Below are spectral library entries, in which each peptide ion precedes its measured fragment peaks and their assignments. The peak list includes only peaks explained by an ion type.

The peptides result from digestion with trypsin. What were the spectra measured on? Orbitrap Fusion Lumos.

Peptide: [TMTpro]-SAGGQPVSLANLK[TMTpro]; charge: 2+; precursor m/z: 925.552
305.214 11 cleaved tag
392.246 21 b1
451.319 49 y1
463.283 17 b2
520.306 8 b3
564.403 21 y2
577.326 16 b4
677.388 20 a5
678.447 25 y3
705.384 100 b5
749.483 30 y4
862.568 14 y5
873.509 9 a7
901.504 36 b7
916.547 13 parent-H2O^2+
917.039 22 parent-NH3^2+
949.598 35 y6
970.527 6 b8-H2O
988.530 19 b8
1083.609 9 b9-H2O
1101.620 15 b9
1145.719 60 y8
1172.658 17 b10
1286.701 14 b11
1387.817 9 y11
1399.782 13 b12
1458.856 6 y12
Confidence in the match: 99%

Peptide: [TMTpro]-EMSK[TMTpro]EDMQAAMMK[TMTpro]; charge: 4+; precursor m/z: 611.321
305.214 24 cleaved tag
434.257 18 b1
451.319 88 y1
542.819 25 b4^2+
582.361 45 y2
664.853 100 b6^2+
713.398 21 y3
730.370 25 b7^2+
794.402 22 b8^2+
865.439 17 b10^2+
1066.613 17 b4-H2O
Confidence in the match: 99%